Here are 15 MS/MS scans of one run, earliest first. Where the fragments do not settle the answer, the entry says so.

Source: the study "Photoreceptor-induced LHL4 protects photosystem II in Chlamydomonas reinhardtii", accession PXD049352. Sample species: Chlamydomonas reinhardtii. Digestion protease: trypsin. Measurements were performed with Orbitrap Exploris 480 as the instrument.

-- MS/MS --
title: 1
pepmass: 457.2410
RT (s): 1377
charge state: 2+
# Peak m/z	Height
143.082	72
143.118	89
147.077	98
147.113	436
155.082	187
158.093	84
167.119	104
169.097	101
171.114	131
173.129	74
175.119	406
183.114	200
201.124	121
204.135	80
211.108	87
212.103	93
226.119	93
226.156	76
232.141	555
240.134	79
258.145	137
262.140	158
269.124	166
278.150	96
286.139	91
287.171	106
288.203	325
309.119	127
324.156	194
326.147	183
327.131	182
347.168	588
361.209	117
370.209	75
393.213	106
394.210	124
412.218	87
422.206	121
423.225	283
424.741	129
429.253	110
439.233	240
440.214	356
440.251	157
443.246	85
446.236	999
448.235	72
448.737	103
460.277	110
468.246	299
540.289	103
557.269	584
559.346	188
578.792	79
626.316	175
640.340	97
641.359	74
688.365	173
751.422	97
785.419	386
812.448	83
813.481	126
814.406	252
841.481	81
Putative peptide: KEVE[Dehydrated]VDGR
Match confidence: fairly confident
Monoisotopic mass: 912.4665 Da
Organism: Chlamydomonas reinhardtii
Interpreted peaks: 158.093: y1-NH3, 175.119: y1, 232.141: y2, 240.134: b2-H2O, 258.145: b2, 347.168: y3, 440.251: a4, 446.236: y4, 448.235: prec-H2O(2+), 468.246: b4, 557.269: y5

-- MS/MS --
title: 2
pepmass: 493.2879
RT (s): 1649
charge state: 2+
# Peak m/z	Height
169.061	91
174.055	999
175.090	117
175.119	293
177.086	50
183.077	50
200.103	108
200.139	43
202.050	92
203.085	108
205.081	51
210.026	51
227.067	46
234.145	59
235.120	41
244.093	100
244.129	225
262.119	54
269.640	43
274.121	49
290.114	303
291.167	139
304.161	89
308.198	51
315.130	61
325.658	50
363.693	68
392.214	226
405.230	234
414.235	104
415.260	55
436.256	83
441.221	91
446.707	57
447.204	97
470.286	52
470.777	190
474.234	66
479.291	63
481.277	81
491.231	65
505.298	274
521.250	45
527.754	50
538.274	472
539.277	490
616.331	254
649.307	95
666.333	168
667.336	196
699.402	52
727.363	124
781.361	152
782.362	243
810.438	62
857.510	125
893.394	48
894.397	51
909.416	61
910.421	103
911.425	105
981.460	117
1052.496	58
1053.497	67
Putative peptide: KLQE[Dehydrated]LTGSK
Match confidence: tentative
Interpreted peaks: 234.145: y2, 291.167: y3, 363.693: y7-H2O(2+), 392.214: y4, 481.277: b4, 505.298: y5, 616.331: y6, 727.363: y7-NH3

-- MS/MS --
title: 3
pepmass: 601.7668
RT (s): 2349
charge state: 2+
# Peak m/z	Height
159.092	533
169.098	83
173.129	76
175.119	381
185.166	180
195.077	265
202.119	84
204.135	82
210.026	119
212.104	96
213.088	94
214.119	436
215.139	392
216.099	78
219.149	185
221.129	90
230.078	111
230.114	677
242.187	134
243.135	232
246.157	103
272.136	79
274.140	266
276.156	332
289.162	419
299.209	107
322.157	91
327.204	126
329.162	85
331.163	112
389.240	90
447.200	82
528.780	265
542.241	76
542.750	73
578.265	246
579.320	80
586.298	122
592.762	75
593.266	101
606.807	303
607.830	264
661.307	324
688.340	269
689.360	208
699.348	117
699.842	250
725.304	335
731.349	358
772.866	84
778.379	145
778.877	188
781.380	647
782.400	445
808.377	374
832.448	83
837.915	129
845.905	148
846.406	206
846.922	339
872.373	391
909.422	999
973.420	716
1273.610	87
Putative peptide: TQTFM[Oxidation]NW[Dioxidation]AR
Match confidence: fairly confident
Monoisotopic mass: 1201.5186 Da
Organism: Chlamydomonas reinhardtii
Interpreted peaks: 159.092: immonium W, 175.119: y1, 202.119: a2, 212.104: b2-H2O, 213.088: b2-NH3, 230.114: b2, 246.157: y2, 331.163: b3, 447.200: y3-NH3, 542.241: y8-H2O(2+), 578.265: y4, 592.762: prec-H2O(2+), 593.266: prec-H2O(2+) isotope, 661.307: y5-CH4SO, 725.304: y5, 808.377: y6-CH4SO, 872.373: y6, 909.422: y7-CH4SO, 973.420: y7

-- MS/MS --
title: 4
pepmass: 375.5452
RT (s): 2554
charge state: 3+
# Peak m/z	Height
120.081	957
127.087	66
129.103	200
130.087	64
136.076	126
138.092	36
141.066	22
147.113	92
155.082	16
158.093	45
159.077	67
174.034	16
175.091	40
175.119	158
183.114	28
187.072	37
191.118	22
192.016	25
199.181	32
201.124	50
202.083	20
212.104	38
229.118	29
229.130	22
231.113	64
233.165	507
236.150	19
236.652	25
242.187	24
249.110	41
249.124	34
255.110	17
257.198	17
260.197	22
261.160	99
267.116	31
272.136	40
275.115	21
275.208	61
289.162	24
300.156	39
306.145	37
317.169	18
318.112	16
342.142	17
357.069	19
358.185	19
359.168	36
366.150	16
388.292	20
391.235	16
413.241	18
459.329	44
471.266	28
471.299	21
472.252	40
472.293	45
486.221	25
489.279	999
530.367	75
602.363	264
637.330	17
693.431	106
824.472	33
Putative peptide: LDAMYAAIKK with an M+1 precursor
Match confidence: fairly confident
Monoisotopic mass: 1122.6107 Da
Organism: Chlamydomonas reinhardtii
Interpreted peaks: 129.103: y1-H2O, 130.087: y1-NH3, 136.076: immonium Y, 147.113: y1, 201.124: a2, 229.118: b2, 257.198: y2-H2O, 275.208: y2, 300.156: b3, 388.292: y3, 459.329: y4, 530.367: y5, 693.431: y6, 824.472: y7

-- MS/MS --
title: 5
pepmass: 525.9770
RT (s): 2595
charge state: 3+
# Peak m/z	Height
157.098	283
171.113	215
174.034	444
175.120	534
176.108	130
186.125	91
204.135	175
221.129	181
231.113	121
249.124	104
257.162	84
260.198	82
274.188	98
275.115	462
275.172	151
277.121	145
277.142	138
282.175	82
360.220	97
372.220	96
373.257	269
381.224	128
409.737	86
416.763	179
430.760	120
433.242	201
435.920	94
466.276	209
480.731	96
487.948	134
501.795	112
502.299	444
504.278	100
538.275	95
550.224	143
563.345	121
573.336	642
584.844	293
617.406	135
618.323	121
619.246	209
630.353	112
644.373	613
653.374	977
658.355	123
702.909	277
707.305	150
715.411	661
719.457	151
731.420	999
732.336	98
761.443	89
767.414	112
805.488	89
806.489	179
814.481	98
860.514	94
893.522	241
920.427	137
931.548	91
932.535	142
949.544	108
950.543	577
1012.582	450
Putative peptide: LGVHRPTVAAAEVVR with an M+1 precursor
Match confidence: confident
Monoisotopic mass: 1573.9053 Da
Organism: Chlamydomonas reinhardtii
Interpreted peaks: 157.098: internal-GV, 171.113: b2, 175.120: y1, 257.162: y2-NH3, 274.188: y2, 282.175: b5(2+), 372.220: b7-H2O(2+), 373.257: y3, 381.224: b7(2+), 430.760: b8(2+), 435.920: y12(3+), 466.276: b9(2+), 487.948: y14(3+), 501.795: b10(2+), 502.299: y4, 563.345: b5, 573.336: y5, 584.844: y11(2+), 644.373: y6, 653.374: y12(2+), 702.909: y13(2+), 715.411: y7, 731.420: y14(2+), 761.443: b7, 814.481: y8, 860.514: b8, 931.548: b9, 1012.582: y10

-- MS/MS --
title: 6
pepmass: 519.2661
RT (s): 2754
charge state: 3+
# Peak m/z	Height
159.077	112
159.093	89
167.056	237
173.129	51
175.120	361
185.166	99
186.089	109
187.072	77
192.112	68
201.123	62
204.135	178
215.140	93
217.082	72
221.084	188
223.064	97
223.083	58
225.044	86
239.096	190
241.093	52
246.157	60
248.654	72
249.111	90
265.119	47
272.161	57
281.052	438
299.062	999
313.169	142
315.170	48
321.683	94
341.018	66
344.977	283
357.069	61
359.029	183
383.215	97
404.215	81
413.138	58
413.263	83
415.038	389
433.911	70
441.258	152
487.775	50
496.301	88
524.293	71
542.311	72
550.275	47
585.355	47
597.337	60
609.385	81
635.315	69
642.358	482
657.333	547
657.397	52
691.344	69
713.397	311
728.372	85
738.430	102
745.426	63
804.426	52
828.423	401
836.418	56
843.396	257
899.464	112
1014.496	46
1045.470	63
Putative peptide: GRGGLTDADAE[Dehydrated]DLKR
Match confidence: tentative
Other possibilities: GRGGLTDADAED[Dehydrated]LKR [doubtful]
Too few site-determining ions to place the modification firmly.
Organism: Chlamydomonas reinhardtii
Interpreted peaks (top candidate): 175.120: y1, 272.161: internal-GLT, 313.169: y5-NH3(2+), 321.683: y5(2+), 413.263: a5, 441.258: b5, 524.293: b6-H2O, 542.311: b6, 642.358: y5, 657.333: b7, 691.344: b14(2+), 713.397: y6, 728.372: b8, 828.423: y7, 843.396: b9, 899.464: y8, 1014.496: y9

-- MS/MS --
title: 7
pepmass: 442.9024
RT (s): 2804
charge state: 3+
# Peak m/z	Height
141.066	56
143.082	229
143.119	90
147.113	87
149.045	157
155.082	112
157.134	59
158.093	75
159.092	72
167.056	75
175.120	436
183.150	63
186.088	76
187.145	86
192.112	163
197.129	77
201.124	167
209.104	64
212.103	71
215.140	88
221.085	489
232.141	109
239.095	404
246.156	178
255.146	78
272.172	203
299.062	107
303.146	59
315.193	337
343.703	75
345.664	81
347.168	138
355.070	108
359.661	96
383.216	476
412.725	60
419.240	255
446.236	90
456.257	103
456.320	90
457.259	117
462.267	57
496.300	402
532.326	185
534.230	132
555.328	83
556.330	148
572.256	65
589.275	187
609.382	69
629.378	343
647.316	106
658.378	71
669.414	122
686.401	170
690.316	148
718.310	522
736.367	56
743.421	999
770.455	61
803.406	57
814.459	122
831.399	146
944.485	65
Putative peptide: [Delta:H(2)C(2)]-YRENELLHAR
Match confidence: doubtful
Interpreted peaks: 158.093: y1-NH3, 175.120: y1, 192.112: y3(2+), 246.156: y2, 359.661: b5(2+), 383.216: y3, 496.300: y4, 589.275: b4, 609.382: y5, 718.310: b5, 803.406: a6, 831.399: b6, 944.485: b7

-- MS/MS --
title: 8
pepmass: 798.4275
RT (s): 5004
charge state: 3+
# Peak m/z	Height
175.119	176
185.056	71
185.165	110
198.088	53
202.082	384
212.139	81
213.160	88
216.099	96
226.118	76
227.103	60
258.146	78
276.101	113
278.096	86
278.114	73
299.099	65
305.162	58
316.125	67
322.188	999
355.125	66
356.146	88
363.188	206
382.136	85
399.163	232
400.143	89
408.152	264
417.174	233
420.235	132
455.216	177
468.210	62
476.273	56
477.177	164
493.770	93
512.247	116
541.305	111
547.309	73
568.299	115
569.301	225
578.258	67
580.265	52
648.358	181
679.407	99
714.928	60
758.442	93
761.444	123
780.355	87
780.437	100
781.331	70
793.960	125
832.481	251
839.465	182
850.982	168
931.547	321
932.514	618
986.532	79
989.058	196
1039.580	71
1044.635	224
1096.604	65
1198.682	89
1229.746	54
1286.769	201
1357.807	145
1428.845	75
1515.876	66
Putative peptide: SNNTIYNASAAGK[Carbamidomethyl]IVAITALSEK
Match confidence: fairly confident
Monoisotopic mass: 2392.2598 Da
Organism: Chlamydomonas reinhardtii
Interpreted peaks: 185.056: b2-NH3, 185.165: internal-IV-CO, 198.088: internal-NT-H2O, 202.082: b2, 213.160: internal-IV, 216.099: internal-NT, 258.146: y2-H2O, 278.114: internal-YN, 299.099: b3-NH3, 316.125: b3, 363.188: y3, 399.163: b4-H2O, 400.143: b4-NH3, 417.174: b4, 476.273: y4, 512.247: b5-H2O, 547.309: y5, 648.358: y6, 679.407: y13(2+), 714.928: y14(2+), 758.442: y15(2+), 761.444: y7, 793.960: y16(2+), 832.481: y8, 850.982: y17(2+), 931.547: y9, 932.514: y18(2+), 989.058: y19(2+), 1039.580: y20(2+), 1044.635: y10, 1096.604: y21(2+), 1229.746: y11, 1286.769: y12, 1357.807: y13, 1428.845: y14, 1515.876: y15

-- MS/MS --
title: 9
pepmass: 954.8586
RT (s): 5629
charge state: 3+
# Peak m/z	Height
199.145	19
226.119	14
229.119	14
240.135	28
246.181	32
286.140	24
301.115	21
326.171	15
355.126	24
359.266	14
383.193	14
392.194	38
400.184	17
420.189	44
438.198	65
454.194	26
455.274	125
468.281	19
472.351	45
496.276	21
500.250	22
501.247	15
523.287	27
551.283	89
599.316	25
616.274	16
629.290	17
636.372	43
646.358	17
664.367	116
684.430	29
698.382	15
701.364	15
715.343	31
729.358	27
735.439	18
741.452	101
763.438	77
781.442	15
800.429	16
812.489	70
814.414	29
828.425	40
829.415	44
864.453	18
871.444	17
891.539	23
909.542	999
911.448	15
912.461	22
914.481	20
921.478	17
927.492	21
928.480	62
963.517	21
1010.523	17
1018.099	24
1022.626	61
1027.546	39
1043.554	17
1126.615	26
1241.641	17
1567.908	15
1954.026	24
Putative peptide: GGFE[Dehydrated]VSIEKANGEVVVDKIPAGPDLIVK
Match confidence: doubtful
Other possibilities: GGFEVSIE[Dehydrated]KANGEVVVDKIPAGPDLIVK [doubtful]; GGFEVSIEKANGE[Dehydrated]VVVDKIPAGPDLIVK [doubtful]; GGFEVSIEKANGEVVVD[Dehydrated]KIPAGPDLIVK [doubtful]
Too few site-determining ions to place the modification firmly.
Interpreted peaks (top candidate): 199.145: internal-VV, 226.119: internal-PAG, 229.119: internal-EV, 246.181: y2, 286.140: internal-GEV, 301.115: internal-NGE, 326.171: internal-PDL, 359.266: y3, 383.193: internal-GPDL, 400.184: internal-NGEV, 438.198: internal-PAGPD, 455.274: y9(2+), 472.351: y4, 551.283: internal-PAGPDL, 684.430: y6, 741.452: y7, 812.489: y8, 891.539: y9-H2O, 909.542: y9, 1022.626: y10, 1954.026: b19

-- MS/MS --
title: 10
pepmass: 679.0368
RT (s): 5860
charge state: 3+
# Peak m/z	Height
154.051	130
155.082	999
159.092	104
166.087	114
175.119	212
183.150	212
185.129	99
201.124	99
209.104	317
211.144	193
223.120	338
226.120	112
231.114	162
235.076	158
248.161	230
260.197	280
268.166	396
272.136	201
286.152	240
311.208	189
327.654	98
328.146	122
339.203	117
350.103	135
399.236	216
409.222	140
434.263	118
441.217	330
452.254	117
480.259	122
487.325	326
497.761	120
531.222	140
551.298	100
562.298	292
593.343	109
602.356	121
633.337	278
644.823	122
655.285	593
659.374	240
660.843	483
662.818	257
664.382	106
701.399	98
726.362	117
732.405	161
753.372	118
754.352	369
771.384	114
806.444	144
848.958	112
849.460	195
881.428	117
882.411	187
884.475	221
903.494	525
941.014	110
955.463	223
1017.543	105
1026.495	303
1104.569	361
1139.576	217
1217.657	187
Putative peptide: GPLAALSAHLSNPFGN[Deamidated]NILK
Match confidence: fairly confident
Monoisotopic mass: 2034.0898 Da
Organism: Chlamydomonas reinhardtii
Interpreted peaks: 155.082: b2, 260.197: y2, 268.166: b3, 311.208: a4, 339.203: b4, 409.222: internal-LSAH, 452.254: y8(2+), 487.325: y4, 531.222: internal-PFGN[Deamidated]N, 602.356: y5, 659.374: y6, 806.444: y7, 848.958: y16(2+), 849.460: y16(2+) isotope, 884.475: y17(2+), 903.494: y8, 941.014: y18(2+), 1017.543: y9, 1104.569: y10, 1217.657: y11

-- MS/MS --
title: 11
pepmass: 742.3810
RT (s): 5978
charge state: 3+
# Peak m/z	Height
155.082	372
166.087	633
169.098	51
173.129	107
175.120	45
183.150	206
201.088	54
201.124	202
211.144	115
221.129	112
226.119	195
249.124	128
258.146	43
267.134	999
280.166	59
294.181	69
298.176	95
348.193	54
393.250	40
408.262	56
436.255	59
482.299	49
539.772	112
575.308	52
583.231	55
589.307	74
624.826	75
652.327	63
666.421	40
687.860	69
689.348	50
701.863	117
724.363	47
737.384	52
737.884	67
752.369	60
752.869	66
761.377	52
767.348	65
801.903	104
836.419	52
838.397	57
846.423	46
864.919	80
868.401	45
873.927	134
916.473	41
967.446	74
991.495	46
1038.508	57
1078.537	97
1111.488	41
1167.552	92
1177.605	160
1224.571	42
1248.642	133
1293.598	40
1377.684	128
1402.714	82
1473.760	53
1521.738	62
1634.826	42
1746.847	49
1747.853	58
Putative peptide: GPAPLSLALAHC[Carbamidomethyl]DVAESGLVTF
Match confidence: fairly confident
Monoisotopic mass: 2224.1198 Da
Organism: Chlamydomonas reinhardtii
Interpreted peaks: 155.082: b2, 166.087: y1, 169.098: internal-PA, 173.129: internal-LS-CO, 183.150: internal-PL-CO, 201.088: internal-AE, 201.124: internal-LS, 211.144: internal-PL, 226.119: b3, 249.124: y2-H2O, 258.146: internal-SGL, 267.134: y2, 280.166: internal-PLS-H2O, 298.176: internal-PLS, 348.193: y3-H2O, 408.262: a5, 436.255: b5, 482.299: internal-PLSLA, 652.327: b13(2+), 701.863: b14(2+), 737.384: b15(2+), 737.884: b15(2+) isotope, 801.903: b16(2+), 836.419: b17-H2O(2+), 864.919: b18-H2O(2+), 873.927: b18(2+), 991.495: y19-H2O(2+), 1402.714: b14, 1473.760: b15, 1746.847: b18, 1747.853: b18 isotope

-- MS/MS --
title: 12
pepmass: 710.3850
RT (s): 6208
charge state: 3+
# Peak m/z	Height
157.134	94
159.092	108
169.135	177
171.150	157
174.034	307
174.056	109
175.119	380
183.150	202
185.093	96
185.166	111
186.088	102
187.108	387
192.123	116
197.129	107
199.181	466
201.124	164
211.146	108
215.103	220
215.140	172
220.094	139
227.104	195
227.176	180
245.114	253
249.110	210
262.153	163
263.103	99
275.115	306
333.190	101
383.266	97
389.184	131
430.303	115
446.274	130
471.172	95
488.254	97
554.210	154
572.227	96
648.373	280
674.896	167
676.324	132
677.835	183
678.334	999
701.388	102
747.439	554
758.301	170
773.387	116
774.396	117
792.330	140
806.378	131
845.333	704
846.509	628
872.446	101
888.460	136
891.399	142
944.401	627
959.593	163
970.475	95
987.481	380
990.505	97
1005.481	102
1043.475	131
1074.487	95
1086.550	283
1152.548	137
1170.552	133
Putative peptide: IIGVTDPEDETLVVW[Dioxidation]GILK
Match confidence: tentative
Interpreted peaks: 159.092: immonium W, 199.181: a2, 227.176: b2, 383.266: b4, 389.184: internal-W[Dioxidation]GI, 430.303: y4, 471.172: internal-PEDE, 488.254: internal-VW[Dioxidation]GI, 648.373: y5, 747.439: y6, 846.509: y7, 959.593: y8, 1152.548: b11-H2O, 1170.552: b11

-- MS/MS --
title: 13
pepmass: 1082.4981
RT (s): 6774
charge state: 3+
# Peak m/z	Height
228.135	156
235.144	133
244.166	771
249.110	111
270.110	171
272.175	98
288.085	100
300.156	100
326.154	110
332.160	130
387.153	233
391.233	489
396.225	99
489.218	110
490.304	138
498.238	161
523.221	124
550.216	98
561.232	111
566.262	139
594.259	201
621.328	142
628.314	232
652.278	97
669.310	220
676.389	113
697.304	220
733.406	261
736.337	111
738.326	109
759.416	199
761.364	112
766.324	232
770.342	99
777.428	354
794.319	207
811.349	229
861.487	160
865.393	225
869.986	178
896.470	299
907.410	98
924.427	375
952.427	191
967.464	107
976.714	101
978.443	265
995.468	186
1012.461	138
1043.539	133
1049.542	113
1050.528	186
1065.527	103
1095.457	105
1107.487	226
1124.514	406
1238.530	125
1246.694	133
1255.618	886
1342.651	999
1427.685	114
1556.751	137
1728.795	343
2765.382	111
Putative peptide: MKYYE[Dehydrated]NLAEMYVGDDVSPDFYGWVFPK
Match confidence: fairly confident
Monoisotopic mass: 3244.4562 Da
Organism: Chlamydomonas reinhardtii
Interpreted peaks: 228.135: internal-NL, 244.166: y2, 288.085: internal-GDD, 387.153: internal-VGDD, 391.233: y3, 490.304: y4, 498.238: b8(2+), 523.221: internal-EMYV, 566.262: internal-KYYE[Dehydrated], 628.314: y10(2+), 669.310: a5, 676.389: y5, 697.304: b5, 733.406: y6, 766.324: internal-PDFYGW, 794.319: b6-NH3, 811.349: b6, 896.470: y7, 907.410: b7-NH3, 924.427: b7, 952.427: b16(2+), 978.443: b8-NH3, 995.468: b8, 1043.539: y8, 1107.487: b9-NH3, 1124.514: b9, 1238.530: b10-NH3, 1255.618: y10, 1342.651: y11, 1556.751: y13, 1728.795: y15

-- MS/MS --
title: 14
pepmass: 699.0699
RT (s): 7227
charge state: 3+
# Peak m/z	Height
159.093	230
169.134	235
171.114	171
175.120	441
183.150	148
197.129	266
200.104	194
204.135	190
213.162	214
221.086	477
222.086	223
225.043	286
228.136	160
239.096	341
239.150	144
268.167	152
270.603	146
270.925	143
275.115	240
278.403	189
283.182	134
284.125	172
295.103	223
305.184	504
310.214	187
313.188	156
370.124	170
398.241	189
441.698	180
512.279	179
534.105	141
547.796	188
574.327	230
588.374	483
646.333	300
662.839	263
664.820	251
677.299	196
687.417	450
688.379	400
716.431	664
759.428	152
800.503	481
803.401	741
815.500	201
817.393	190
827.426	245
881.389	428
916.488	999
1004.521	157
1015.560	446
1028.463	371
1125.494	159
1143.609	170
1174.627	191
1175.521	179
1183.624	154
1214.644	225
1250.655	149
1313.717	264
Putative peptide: VSLPVLTAVAQVLDNNLTAR with an M+1 precursor
Match confidence: fairly confident
Monoisotopic mass: 2093.1845 Da
Organism: Chlamydomonas reinhardtii
Interpreted peaks: 175.120: y1, 310.214: internal-LPV, 398.241: internal-VAQV, 574.327: y5, 688.379: y6, 803.401: y7, 916.488: y8, 1015.560: y9, 1143.609: y10, 1214.644: y11, 1313.717: y12

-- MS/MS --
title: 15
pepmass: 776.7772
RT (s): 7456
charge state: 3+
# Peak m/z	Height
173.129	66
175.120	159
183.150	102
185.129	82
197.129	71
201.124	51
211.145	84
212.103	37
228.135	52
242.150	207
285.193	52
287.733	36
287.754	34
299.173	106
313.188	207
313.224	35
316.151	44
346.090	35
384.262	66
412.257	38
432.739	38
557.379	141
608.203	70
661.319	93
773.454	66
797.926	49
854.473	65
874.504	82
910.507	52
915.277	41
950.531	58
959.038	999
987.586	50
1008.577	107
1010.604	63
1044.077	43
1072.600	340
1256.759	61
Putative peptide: ALGAVPILAEDLGVITTDVVALR and a sodium ion in place of a proton (+21.982 Da), position not fixed by the fragments
Match confidence: fairly confident
Interpreted peaks: 175.120: y1, 183.150: internal-PI-CO, 185.129: b2, 197.129: internal-VP, 211.145: internal-PI, 228.135: internal-GAV, 242.150: b3, 285.193: a4, 313.188: b4, 316.151: internal-TDV, 384.262: a5, 412.257: b5, 557.379: y5, 661.319: internal-PILAE[Cation:Na]D, 773.454: y7, 874.504: y8, 910.507: y17(2+), 950.531: y18-NH3(2+), 959.038: y18(2+), 987.586: y9, 1008.577: y19(2+), 1072.600: y21(2+), 1256.759: y12